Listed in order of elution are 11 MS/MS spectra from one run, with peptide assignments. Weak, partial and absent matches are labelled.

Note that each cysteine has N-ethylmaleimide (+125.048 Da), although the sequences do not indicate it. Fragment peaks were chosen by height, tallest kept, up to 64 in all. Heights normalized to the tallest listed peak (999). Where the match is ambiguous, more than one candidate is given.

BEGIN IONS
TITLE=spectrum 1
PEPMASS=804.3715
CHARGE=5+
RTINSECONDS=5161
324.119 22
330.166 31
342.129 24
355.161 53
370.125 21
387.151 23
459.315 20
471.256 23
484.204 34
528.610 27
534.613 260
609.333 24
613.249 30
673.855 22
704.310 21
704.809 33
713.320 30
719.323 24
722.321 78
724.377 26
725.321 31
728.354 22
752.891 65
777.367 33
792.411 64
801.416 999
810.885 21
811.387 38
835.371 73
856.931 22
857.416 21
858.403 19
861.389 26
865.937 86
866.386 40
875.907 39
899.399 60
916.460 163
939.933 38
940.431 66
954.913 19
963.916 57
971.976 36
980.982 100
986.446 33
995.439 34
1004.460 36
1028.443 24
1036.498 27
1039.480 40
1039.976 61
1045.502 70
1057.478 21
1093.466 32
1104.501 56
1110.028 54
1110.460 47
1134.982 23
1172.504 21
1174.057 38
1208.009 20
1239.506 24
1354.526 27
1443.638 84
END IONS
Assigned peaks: 459.315 -> y3+ +KRR, 609.333 -> y10++, 673.855 -> y11++ +E, 724.377 -> y12++ +T, 752.891 -> y13++ +G, 801.416 -> y14++ +P, 534.613 -> y14+++, 865.937 -> y15++ +E, 916.460 -> y16++ +T, 980.982 -> y17++ +E, 1045.502 -> y18++ +E, 1110.028 -> y19++ +E, 1174.057 -> y20++ +Q, 858.403 -> y22+++ +PE, 719.323 -> b7+, 1443.638 -> b14+, 722.321 -> b14++, 835.371 -> b16++ +PE, 899.399 -> b17++ +Q, 963.916 -> b18++ +E, 1028.443 -> b19++ +E, 1208.009 -> b22++ +ETE, 792.411 -> y14-H2O++, 856.931 -> y15-H2O++, 971.976 -> y17-H2O++, 1036.498 -> y18-H2O++, 387.151 -> b4-H2O+, 713.320 -> b14-H2O++, 954.913 -> b18-H2O++, 1134.982 -> b21-NH3++, 355.161 -> int EQP, 484.204 -> int EQPE, 613.249 -> int PEQEE
Best hit: TSTDSNISGSHVEQPEQEEETEPGTESTINVEDKRR selected as M+2
How sure: fairly confident, 90%
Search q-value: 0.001

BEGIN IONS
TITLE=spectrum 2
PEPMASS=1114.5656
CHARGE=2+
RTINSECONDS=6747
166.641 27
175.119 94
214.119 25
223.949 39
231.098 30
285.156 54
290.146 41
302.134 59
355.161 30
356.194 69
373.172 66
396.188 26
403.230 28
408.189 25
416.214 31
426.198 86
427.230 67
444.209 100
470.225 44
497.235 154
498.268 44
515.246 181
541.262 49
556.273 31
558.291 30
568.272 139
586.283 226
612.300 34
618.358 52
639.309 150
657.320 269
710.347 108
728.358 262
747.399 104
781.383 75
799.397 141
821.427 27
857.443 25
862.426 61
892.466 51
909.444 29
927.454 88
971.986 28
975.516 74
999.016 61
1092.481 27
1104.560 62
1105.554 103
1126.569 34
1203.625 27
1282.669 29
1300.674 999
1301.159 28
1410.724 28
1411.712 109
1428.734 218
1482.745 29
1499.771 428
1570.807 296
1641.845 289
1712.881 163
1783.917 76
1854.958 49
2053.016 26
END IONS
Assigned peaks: 175.119 -> y1+ +R, 290.146 -> y2+ +D, 403.230 -> y3+ +I, 618.358 -> y5+ +SK, 747.399 -> y6+ +E, 862.426 -> y7+ +D, 975.516 -> y8+ +I, 1104.560 -> y9+ +E, 1203.625 -> y10+ +V, 1300.674 -> y11+ +P, 1428.734 -> y12+ +Q, 1499.771 -> y13+ +A, 1570.807 -> y14+ +A, 1641.845 -> y15+ +A, 821.427 -> y15++, 1712.881 -> y16+ +A, 1783.917 -> y17+ +A, 892.466 -> y17++, 1854.958 -> y18+ +A, 999.016 -> y20++ +AA, 231.098 -> b2+ +TE, 302.134 -> b3+ +A, 373.172 -> b4+ +A, 444.209 -> b5+ +A, 515.246 -> b6+ +A, 586.283 -> b7+ +A, 657.320 -> b8+ +A, 728.358 -> b9+ +A, 799.397 -> b10+ +A, 927.454 -> b11+ +Q, 2053.016 -> b21+, 1282.669 -> y11-H2O+, 1410.724 -> y12-H2O+, 1411.712 -> y12-NH3+, 1482.745 -> y13-NH3+, 355.161 -> b4-H2O+, 426.198 -> b5-H2O+, 497.235 -> b6-H2O+, 568.272 -> b7-H2O+, 639.309 -> b8-H2O+, 710.347 -> b9-H2O+, 781.383 -> b10-H2O+, 909.444 -> b11-H2O+, 416.214 -> a5+, 558.291 -> a7+, 1105.554 -> precursor-NH3++, 214.119 -> int AAA, 285.156 -> int AAAA
Best hit: TEAAAAAAAAQPVEIDESKIDR selected as M+1
How sure: confident, 99%
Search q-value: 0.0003
Organism: Drosophila melanogaster

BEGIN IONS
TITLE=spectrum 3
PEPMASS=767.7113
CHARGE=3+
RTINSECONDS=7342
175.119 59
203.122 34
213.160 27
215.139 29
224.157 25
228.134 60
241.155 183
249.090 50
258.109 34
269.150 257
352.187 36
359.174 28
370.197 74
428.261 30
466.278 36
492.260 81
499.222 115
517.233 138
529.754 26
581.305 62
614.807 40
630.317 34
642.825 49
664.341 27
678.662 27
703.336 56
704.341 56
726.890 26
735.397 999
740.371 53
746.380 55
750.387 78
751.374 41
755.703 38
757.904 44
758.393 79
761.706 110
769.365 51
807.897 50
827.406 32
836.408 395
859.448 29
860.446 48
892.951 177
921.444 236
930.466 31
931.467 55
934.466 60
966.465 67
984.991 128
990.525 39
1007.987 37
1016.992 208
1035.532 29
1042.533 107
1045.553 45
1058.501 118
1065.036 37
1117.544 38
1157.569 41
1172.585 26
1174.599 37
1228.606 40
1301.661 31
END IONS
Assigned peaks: 466.278 -> y3+ +RYK, 581.305 -> y4+ +D, 921.444 -> y7+ +PQD, 1058.501 -> y8+ +H, 529.754 -> y8++, 1157.569 -> y9+ +V, 1228.606 -> y10+ +A, 614.807 -> y10++, 664.341 -> y11++ +V, 750.387 -> y13++ +TA, 807.897 -> y14++ +D, 836.408 -> y15++ +G, 892.951 -> y16++ +L, 966.465 -> y17++ +M(+15.99), 1016.992 -> y18++ +T, 269.150 -> b2+ +(+26.02)-IE, 370.197 -> b3+ +T, 517.233 -> b4+ +M(+15.99), 630.317 -> b5+ +L, 827.406 -> y15-H2O++, 934.466 -> y17-CH4SO++, 984.991 -> y18-CH4SO++, 1007.987 -> y18-H2O++, 352.187 -> b3-H2O+, 499.222 -> b4-H2O+, 241.155 -> a2+, 746.380 -> precursor-CH4SO+++, 761.706 -> precursor-H2O+++, 249.090 -> int TM(+15.99)
Best hit: (+26.02)-IETM(+15.99)LGDTAVAVHPQDDRYK
How sure: fairly confident, 85%
Competing matches: none of these, doubtful, 15%
Precursor mass error: +0.6 ppm
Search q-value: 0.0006

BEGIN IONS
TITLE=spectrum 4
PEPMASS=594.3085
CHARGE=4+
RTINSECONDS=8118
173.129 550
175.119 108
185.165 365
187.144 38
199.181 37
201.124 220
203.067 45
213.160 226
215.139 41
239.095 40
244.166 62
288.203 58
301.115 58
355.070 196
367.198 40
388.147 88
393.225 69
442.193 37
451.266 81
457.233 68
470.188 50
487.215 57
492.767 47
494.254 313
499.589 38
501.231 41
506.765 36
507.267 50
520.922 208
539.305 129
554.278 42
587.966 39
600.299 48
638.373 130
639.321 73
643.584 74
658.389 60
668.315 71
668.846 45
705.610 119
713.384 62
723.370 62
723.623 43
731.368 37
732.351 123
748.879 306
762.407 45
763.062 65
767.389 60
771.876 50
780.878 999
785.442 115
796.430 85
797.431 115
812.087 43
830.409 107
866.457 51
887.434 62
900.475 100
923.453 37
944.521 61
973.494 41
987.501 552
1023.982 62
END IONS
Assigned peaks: 175.119 -> y1+ +R, 288.203 -> y2+ +I, 451.266 -> y3+ +Y, 639.321 -> y10++, 732.351 -> y12++ +GE, 780.878 -> y13++ +P, 520.922 -> y13+++, 830.409 -> y14++ +V, 887.434 -> y15++ +N, 1023.982 -> y18++ +SDA, 213.160 -> b2+ +VI, 713.384 -> b7+, 748.879 -> y13-CH4SO++, 771.876 -> y13-H2O++, 185.165 -> a2+, 301.115 -> int DAN, 388.147 -> int SDAN, 470.188 -> int PGEGE
Best hit: VILSDANVPGEGEHKIM(+15.99)DYIR selected as M+2
How sure: fairly confident, 90%
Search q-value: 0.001
Organism: Drosophila melanogaster

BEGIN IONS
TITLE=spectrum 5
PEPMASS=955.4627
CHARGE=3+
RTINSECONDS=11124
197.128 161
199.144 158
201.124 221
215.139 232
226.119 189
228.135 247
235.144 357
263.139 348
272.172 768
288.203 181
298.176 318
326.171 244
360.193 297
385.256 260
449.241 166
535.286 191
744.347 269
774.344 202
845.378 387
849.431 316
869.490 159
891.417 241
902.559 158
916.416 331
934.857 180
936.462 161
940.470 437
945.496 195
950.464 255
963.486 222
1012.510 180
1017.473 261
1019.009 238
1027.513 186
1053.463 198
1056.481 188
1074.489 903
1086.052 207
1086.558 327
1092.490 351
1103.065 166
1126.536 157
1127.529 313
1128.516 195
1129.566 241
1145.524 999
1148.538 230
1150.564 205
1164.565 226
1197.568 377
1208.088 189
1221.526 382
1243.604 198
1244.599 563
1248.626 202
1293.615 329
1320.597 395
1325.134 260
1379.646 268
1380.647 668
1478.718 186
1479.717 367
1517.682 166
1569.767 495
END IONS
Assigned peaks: 288.203 -> y2+ +IR, 774.344 -> y5+ +CEE, 845.378 -> y6+ +A, 916.416 -> y7+ +A, 1017.473 -> y8+ +T, 1074.489 -> y9+ +G, 1145.524 -> y10+ +A, 1244.599 -> y11+ +V, 1569.767 -> y14+ +PDI, 849.431 -> y15++ +K, 963.486 -> y17++ +DI, 1027.513 -> y18++ +Q, 1150.564 -> y20++ +M(+15.99)V, 1208.088 -> y21++ +D, 1243.604 -> y22++ +A, 1325.134 -> y23++ +Y, 215.139 -> b2+ +LT, 449.241 -> b4+ +YA, 1053.463 -> b9+, 1056.481 -> y9-H2O+, 1127.529 -> y10-H2O+, 1128.516 -> y10-NH3+, 1019.009 -> y18-NH3++, 197.128 -> b2-H2O+, 360.193 -> b3-H2O+, 1148.538 -> b10-H2O+, 228.135 -> int VQ, 326.171 -> int PDI
Best hit: LTYADM(+15.99)VQDIKPDIVAGTAACEEIR selected as M+1
How sure: fairly confident, 90%
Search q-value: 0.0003

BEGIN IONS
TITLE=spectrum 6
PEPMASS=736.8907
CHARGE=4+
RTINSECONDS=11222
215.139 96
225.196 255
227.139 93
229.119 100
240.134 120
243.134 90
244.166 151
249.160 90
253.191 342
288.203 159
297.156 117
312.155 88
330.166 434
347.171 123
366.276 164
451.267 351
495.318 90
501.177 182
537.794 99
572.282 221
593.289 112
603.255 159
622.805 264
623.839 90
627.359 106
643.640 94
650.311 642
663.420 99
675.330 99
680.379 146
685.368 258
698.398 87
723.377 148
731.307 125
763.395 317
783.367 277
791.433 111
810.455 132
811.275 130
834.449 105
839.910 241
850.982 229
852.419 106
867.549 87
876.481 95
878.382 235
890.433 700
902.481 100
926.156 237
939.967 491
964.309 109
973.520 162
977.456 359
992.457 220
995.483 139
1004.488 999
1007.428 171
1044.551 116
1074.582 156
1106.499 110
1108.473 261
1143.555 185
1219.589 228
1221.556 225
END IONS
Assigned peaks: 288.203 -> y2+ +LR, 723.377 -> y6+, 852.419 -> y7+ +E, 1143.555 -> y10+ +PGH, 572.282 -> y10++, 622.805 -> y11++ +T, 791.433 -> y21+++, 834.449 -> y22+++ +E, 902.481 -> y24+++ +GF, 926.156 -> y25+++ +A, 240.134 -> b3+ +(+26.02)-AAA, 297.156 -> b4+ +G, 623.839 -> b12++, 680.379 -> b13++ +L, 850.982 -> b16++ +IID
Best hit: (+26.02)-AAAGFEHRLPGLLIIDTPGHESFSNLR
How sure: doubtful, 35%
Competing matches: none of these, leaning, 65%

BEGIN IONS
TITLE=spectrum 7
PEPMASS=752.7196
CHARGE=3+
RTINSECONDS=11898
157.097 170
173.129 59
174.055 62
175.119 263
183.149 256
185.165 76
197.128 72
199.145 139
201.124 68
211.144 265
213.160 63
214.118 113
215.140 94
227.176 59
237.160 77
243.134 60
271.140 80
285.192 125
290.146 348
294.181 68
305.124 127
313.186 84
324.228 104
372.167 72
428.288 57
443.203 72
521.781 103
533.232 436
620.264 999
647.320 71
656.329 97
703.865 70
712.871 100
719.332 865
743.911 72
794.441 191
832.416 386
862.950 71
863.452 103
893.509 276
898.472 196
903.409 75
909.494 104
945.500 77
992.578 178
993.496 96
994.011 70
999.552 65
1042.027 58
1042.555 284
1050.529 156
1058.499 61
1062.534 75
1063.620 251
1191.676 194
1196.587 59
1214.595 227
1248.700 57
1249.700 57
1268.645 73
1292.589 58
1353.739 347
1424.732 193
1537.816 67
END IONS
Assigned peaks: 175.119 -> y1+ +R, 290.146 -> y2+ +D, 533.232 -> y5+ +GAD, 620.264 -> y6+ +S, 719.332 -> y7+ +V, 832.416 -> y8+ +I, 945.500 -> y9+ +L, 1042.555 -> y10+ +P, 521.781 -> y10++, 1353.739 -> y13+ +PTL, 862.950 -> y16++ +SFH, 898.472 -> y17++ +A, 1050.529 -> y19++ +NW(+3.99), 157.097 -> b2+ +GV, 271.140 -> b3+ +N, 903.409 -> b8+, 1214.595 -> b11+ +PTL, 656.329 -> b12++ +P, 1424.732 -> b13+ +L, 712.871 -> b13++, 1537.816 -> b14+ +I, 443.203 -> b4-H2O+, 1196.587 -> b11-H2O+, 647.320 -> b12-H2O++, 703.865 -> b13-H2O++, 183.149 -> int LP-CO, 185.165 -> int IV-CO, 197.128 -> int TL-H2O, 211.144 -> int LP, 213.160 -> int IV, 214.118 -> int VN, 215.140 -> int TL, 227.176 -> int LI, 305.124 -> int NW(+3.99), 324.228 -> int LPL, 372.167 -> int SFH, 863.452 -> y16++ iso1
Best hit: GVNW(+3.99)ASFHPTLPLIVSGADDR
How sure: fairly confident, 90%
Precursor mass error: +1.5 ppm
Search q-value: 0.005
Organism: Drosophila melanogaster

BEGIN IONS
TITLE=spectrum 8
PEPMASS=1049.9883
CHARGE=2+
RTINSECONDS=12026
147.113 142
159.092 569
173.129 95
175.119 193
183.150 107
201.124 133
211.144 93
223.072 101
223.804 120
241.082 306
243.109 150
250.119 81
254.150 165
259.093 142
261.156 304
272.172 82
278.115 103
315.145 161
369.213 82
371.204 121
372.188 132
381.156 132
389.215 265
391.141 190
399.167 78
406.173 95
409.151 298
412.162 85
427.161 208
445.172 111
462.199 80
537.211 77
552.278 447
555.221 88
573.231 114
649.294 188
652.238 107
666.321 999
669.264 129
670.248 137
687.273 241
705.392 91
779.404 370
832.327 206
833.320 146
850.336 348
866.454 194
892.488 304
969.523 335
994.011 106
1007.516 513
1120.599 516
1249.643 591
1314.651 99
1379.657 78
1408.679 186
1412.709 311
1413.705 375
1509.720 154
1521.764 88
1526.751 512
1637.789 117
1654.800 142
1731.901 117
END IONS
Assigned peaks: 147.113 -> y1+ +K, 261.156 -> y2+ +N, 389.215 -> y3+ +Q, 552.278 -> y4+ +Y, 666.321 -> y5+ +N, 779.404 -> y6+ +I, 892.488 -> y7+ +L, 1007.516 -> y8+ +D, 1120.599 -> y9+ +L, 1249.643 -> y10+ +E, 1412.709 -> y11+ +Y, 1526.751 -> y12+ +N, 1654.800 -> y13+ +Q, 259.093 -> b2+ +(+42.01)-ES, 445.172 -> b3+ +W, 573.231 -> b4+ +Q, 687.273 -> b5+ +N, 850.336 -> b6+ +Y, 371.204 -> y3-H2O+, 372.188 -> y3-NH3+, 649.294 -> y5-NH3+, 1509.720 -> y12-NH3+, 1637.789 -> y13-NH3+, 241.082 -> b2-H2O+, 427.161 -> b3-H2O+, 555.221 -> b4-H2O+, 669.264 -> b5-H2O+, 670.248 -> b5-NH3+, 832.327 -> b6-H2O+, 243.109 -> int QN, 250.119 -> int NY-CO, 278.115 -> int NY, 315.145 -> int WQ, 406.173 -> int QNY, 159.092 -> imm(W), 1413.705 -> y11+ iso1
Best hit: (+42.01)-ESWQNYELDLINYQNK
How sure: leaning, 75%
Competing matches: none of these, doubtful, 25%

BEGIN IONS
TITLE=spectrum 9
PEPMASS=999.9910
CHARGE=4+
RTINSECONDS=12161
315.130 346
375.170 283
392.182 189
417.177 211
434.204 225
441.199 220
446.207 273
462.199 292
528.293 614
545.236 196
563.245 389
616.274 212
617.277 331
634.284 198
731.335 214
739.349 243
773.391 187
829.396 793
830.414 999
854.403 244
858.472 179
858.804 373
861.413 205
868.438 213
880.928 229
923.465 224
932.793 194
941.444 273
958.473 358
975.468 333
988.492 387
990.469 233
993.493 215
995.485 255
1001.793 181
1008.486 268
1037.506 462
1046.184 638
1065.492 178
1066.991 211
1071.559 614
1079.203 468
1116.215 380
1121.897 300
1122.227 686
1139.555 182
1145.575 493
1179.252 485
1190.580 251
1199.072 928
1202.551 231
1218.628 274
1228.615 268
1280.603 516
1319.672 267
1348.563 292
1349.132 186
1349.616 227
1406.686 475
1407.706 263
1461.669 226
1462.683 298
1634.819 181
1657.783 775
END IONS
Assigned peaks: 375.170 -> y2+ +CK, 446.207 -> y3+ +A, 868.438 -> y7+, 617.277 -> y9++ +CH, 1348.563 -> y10+ +D, 1461.669 -> y11+ +L, 731.335 -> y11++, 1657.783 -> y13+ +PV, 829.396 -> y13++, 1280.603 -> y22++, 1349.132 -> y23++ +H, 1462.683 -> y25++ +LN, 975.468 -> y25+++, 1008.486 -> y26+++ +V, 1046.184 -> y27+++ +I, 1079.203 -> y28+++ +V, 1121.897 -> y29+++ +Q, 1145.575 -> y30+++ +A, 1179.252 -> y31+++ +T, 315.130 -> b4+, 462.199 -> b5+ +F, 563.245 -> b6+ +T, 634.284 -> b7+ +A, 861.413 -> b9+ +QV, 545.236 -> b6-H2O+, 616.274 -> b7-H2O+, 434.204 -> a5+, 995.485 -> precursor-H2O++++, 1122.227 -> y29+++ iso1
Best hit: GAADFTAQVIVLNHPGQIAN(+0.98)GYTPVLDCHTAHIACK
How sure: leaning, 70%
Competing matches: GAADFTAQVIVLNHPGQ(+0.98)IANGYTPVLDCHTAHIACK, doubtful, 10%; none of these, doubtful, 20%

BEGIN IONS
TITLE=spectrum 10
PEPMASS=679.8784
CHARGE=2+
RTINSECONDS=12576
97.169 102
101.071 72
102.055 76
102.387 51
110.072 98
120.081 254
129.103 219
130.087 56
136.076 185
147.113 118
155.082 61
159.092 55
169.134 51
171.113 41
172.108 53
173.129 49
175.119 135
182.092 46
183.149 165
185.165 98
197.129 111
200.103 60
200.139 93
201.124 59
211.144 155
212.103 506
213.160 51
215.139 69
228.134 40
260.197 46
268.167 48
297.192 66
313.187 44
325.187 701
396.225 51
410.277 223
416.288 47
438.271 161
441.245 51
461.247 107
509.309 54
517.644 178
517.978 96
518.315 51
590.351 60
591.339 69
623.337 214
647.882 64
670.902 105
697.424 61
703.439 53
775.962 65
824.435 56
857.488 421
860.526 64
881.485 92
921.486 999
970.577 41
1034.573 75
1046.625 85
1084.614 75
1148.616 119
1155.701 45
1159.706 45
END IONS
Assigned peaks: 175.119 -> y1+ +R, 824.435 -> y6+, 921.486 -> y7+ +P, 461.247 -> y7++, 1034.573 -> y8+ +I, 1148.616 -> y9+ +N, 623.337 -> y10++ +P, 211.144 -> b2+ +IP, 325.187 -> b3+ +N, 438.271 -> b4+ +I, 857.488 -> y7-CH4SO+, 970.577 -> y8-CH4SO+, 1084.614 -> y9-CH4SO+, 591.339 -> y10-CH4SO++, 183.149 -> a2+, 297.192 -> a3+, 410.277 -> a4+, 647.882 -> precursor-CH4SO++, 200.139 -> int NI-CO, 212.103 -> int PN, 228.134 -> int NI, 120.081 -> imm(F)
Best hit: IPNIPFQ(+0.98)M(+15.99)LLR
How sure: fairly confident, 90%
Precursor mass error: -0.4 ppm
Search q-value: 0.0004

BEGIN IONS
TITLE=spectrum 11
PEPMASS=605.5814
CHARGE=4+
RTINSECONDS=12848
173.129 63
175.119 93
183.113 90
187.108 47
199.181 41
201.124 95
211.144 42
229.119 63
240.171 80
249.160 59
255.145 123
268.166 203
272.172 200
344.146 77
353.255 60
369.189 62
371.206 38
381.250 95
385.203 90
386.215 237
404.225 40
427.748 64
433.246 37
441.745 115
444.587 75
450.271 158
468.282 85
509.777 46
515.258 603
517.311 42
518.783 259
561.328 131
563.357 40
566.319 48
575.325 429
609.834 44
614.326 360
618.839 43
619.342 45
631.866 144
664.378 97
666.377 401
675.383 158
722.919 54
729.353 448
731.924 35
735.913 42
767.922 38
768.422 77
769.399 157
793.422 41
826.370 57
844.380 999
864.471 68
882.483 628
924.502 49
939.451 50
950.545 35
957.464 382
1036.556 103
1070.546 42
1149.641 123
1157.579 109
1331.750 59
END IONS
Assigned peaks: 175.119 -> y1+ +R, 272.172 -> y2+ +P, 386.215 -> y3+ +N, 515.258 -> y4+ +E, 614.326 -> y5+ +V, 729.353 -> y6+ +D, 844.380 -> y7+ +D, 957.464 -> y8+ +L, 1070.546 -> y9+ +L, 1157.579 -> y10+ +S, 769.399 -> b6+, 385.203 -> b6++, 882.483 -> b7+ +I, 441.745 -> b7++, 1036.556 -> b9+ +PG, 518.783 -> b9++, 1149.641 -> b10+ +L, 575.325 -> b10++, 631.866 -> b11++ +L, 675.383 -> b12++ +S, 731.924 -> b13++ +L, 255.145 -> y2-NH3+, 369.189 -> y3-NH3+, 826.370 -> y7-H2O+, 939.451 -> y8-H2O+, 864.471 -> b7-H2O+, 509.777 -> b9-H2O++, 566.319 -> b10-H2O++, 1331.750 -> b12-H2O+, 666.377 -> b12-H2O++, 722.919 -> b13-H2O++, 173.129 -> int LS-CO, 183.113 -> int LS-H2O, 201.124 -> int LS, 211.144 -> int IP, 229.119 -> int LD, 268.166 -> int IPG, 344.146 -> int LDD, 381.250 -> int IPGL, 468.282 -> int PGLLS
Best hit: (+42.01)-KFHSQVIPGLLSLLDDVENPR
How sure: tentative, 50%
Competing matches: none of these, tentative, 50%

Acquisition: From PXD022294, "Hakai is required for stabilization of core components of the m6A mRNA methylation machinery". The sample under study is from Drosophila melanogaster. Sample conditions: strain: S2R+; material: cells; genotype: control knockdown (lacZ dsRNA). The digestion used trypsin. Measured on Q Exactive Plus (HCD).